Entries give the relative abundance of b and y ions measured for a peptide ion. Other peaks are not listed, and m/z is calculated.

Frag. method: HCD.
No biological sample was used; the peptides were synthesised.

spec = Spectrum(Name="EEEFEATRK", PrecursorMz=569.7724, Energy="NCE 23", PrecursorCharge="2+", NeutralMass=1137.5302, MZ=[147.113, 259.092, 303.214, 376.208, 388.135, 404.262, 440.730, 475.299, 496.720, 505.251, 535.203, 604.341, 664.246, 735.283, 751.410, 880.452, 992.432], relInt=[190, 509, 120, 240, 490, 220, 999, 829, 110, 569, 100, 919, 140, 30, 809, 639, 190], ann=["y1", "b2", "y2", "y6++", "b3", "y3", "y7++", "y4", "b8++", "y8++", "b4", "y5", "b5", "b6", "y6", "y7", "b8"])

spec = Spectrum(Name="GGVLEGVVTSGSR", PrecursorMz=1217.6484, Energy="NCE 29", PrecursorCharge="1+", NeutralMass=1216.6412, MZ=[175.119, 319.172, 406.204, 456.245, 507.252, 513.267, 606.321, 612.335, 711.404, 762.410, 812.451, 891.453, 899.483, 1004.537, 1043.537], relInt=[180, 60, 110, 40, 90, 80, 60, 290, 190, 999, 80, 40, 70, 50, 40], ann=["y1", "y3", "y4", "b5", "y5", "b6", "y6", "b7", "b8", "y8", "b9", "y9", "b10", "y10", "b12"])

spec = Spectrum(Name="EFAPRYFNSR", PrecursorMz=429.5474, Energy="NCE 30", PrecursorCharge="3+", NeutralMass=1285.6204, MZ=[175.119, 262.151, 277.118, 376.194, 421.717, 470.243, 505.762, 523.262, 579.296, 686.326], relInt=[60, 40, 10, 100, 110, 999, 609, 40, 90, 70], ann=["y1", "y2", "b2", "y3", "y6++", "y7++", "y8++", "y4", "y9++", "y5"])

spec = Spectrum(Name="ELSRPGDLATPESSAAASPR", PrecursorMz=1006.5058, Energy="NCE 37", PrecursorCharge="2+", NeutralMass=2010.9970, MZ=[175.119, 243.134, 272.172, 359.204, 486.267, 746.379, 755.368, 756.370, 875.422, 939.489, 941.984, 972.474, 1040.537, 1073.522, 1144.559, 1257.643, 1266.632, 1526.745], relInt=[143, 95, 166, 71, 309, 190, 999, 333, 71, 95, 95, 380, 214, 190, 166, 619, 95, 404], ann=["y1", "b2", "y2", "y3", "b4", "y8", "b7", "b15++", "y9", "b9", "y19++", "y10", "b10", "y11", "y12", "y13", "b12", "y16"])

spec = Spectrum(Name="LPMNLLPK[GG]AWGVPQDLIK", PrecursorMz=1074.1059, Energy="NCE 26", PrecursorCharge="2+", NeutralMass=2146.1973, MZ=[211.144, 260.197, 373.281, 456.228, 569.312, 682.396, 713.419, 733.412, 789.954, 812.488, 869.509, 903.517, 944.511, 969.037, 1001.053, 1017.564, 1021.586, 1055.588, 1092.623, 1126.625, 1278.703, 1368.763, 1434.793, 1465.816, 1578.900, 1691.984, 1774.931], relInt=[20, 20, 50, 150, 360, 619, 509, 230, 60, 40, 130, 40, 30, 40, 70, 130, 40, 140, 70, 80, 80, 40, 260, 999, 140, 30, 20], ann=["b2", "y2", "y3", "b4", "b5", "b6", "y6", "y12++", "y13++", "y7", "y8", "y15++", "b16++", "y16++", "b17++", "y17++", "b8", "y9", "b9", "y10", "b10", "y11", "b12", "y12", "y13", "y14", "b15"])

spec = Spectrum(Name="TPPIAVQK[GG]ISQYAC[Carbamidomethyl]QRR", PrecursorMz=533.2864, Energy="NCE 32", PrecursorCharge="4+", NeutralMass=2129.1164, MZ=[175.119, 199.108, 207.108, 345.677, 427.208, 475.246, 480.282, 491.238, 534.754, 574.634, 579.350, 591.296, 612.328, 644.679, 677.030, 707.409, 712.365, 776.394, 825.928, 861.447, 917.989, 966.515], relInt=[60, 170, 10, 20, 40, 20, 70, 70, 989, 40, 50, 599, 40, 300, 110, 140, 310, 320, 280, 999, 190, 30], ann=["y1", "b2", "y4+++", "y5++", "y6++", "y10+++", "b5", "y7++", "y8++", "y13+++", "b6", "y9++", "y14+++", "y15+++", "y16+++", "b7", "y10++", "y11++", "y12++", "y13++", "y14++", "y15++"])

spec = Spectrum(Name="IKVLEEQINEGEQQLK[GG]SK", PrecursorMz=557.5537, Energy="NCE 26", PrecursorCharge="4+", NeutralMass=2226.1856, MZ=[147.113, 197.127, 234.145, 242.186, 292.194, 295.187, 341.255, 356.716, 420.745, 423.246, 454.339, 476.283, 477.287, 487.767, 516.278, 534.308, 580.799, 583.381, 589.367, 627.340, 637.820, 691.862, 694.362, 705.374, 712.424, 717.425, 755.891, 758.392, 819.920, 840.483, 845.484, 887.434, 953.567, 974.527, 1031.548], relInt=[100, 50, 440, 160, 40, 50, 70, 140, 260, 100, 100, 729, 140, 80, 210, 90, 260, 150, 569, 120, 999, 70, 500, 110, 240, 300, 60, 100, 120, 849, 160, 70, 150, 70, 240], ann=["y1", "y4+++", "y2", "b2", "b5++", "y4++", "b3", "b6++", "b7++", "y6++", "b4", "y3", "b8++", "y7++", "y8++", "b9++", "y9++", "b5", "y4", "b11++", "y10++", "b12++", "y11++", "y17+++", "b6", "y5", "b13++", "y12++", "b14++", "b7", "y6", "y14++", "b8", "y7", "y8"])

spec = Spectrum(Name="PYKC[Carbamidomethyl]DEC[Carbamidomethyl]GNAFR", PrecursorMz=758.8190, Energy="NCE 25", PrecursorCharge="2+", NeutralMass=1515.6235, MZ=[175.119, 261.123, 389.218, 549.249, 564.289, 628.761, 664.276, 710.293, 724.320, 793.319, 853.362, 953.349, 968.389, 1128.420, 1256.515, 1342.519, 1419.578], relInt=[110, 210, 150, 70, 50, 999, 140, 270, 150, 90, 140, 40, 180, 569, 160, 70, 50], ann=["y1", "b2", "b3", "b4", "y5", "y10++", "b5", "y11++", "y6", "b6", "y7", "b7", "y8", "y9", "y10", "b11", "y11"])

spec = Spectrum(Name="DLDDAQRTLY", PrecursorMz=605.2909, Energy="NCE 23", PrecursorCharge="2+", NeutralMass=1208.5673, MZ=[182.081, 229.118, 295.165, 344.145, 396.213, 407.688, 458.212, 459.172, 491.235, 514.754, 530.209, 547.777, 552.314, 658.268, 680.373, 751.410, 814.369, 866.437, 915.417, 981.464, 1028.501], relInt=[559, 450, 150, 190, 30, 60, 440, 110, 30, 200, 130, 20, 240, 50, 320, 260, 170, 370, 529, 999, 769], ann=["y1", "b2", "y2", "b3", "y3", "b7++", "b8++", "b4", "y8++", "b9++", "b5", "y9++", "y4", "b6", "y5", "y6", "b7", "y7", "b8", "y8", "b9"])

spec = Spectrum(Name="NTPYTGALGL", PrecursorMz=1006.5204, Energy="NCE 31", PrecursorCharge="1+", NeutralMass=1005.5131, MZ=[216.098, 302.207, 313.151, 476.214, 531.314, 577.262, 705.320, 791.430, 818.404], relInt=[130, 120, 100, 100, 240, 60, 370, 999, 160], ann=["b2", "y3", "b3", "b4", "y6", "b5", "b7", "y8", "b8"])

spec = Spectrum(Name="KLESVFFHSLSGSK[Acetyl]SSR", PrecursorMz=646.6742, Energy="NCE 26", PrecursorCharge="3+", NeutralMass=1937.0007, MZ=[175.119, 242.186, 349.183, 371.229, 375.691, 494.766, 519.289, 538.282, 544.278, 557.329, 594.824, 606.321, 617.812, 638.340, 663.342, 666.851, 691.347, 704.398, 740.881, 750.374, 784.397, 848.918, 851.466, 863.458, 905.460, 950.490, 1087.549, 1234.617], relInt=[20, 100, 20, 30, 20, 440, 20, 549, 250, 50, 170, 50, 90, 250, 320, 40, 140, 80, 70, 679, 280, 999, 240, 360, 999, 639, 80, 40], ann=["y1", "b2", "y3", "b3", "y7++", "b8++", "y4", "b9++", "y10++", "b5", "b10++", "y5", "y11++", "b11++", "y6", "b12++", "y12++", "b6", "y13++", "y7", "y14++", "y15++", "b7", "y8", "y16++", "y9", "y10", "y11"])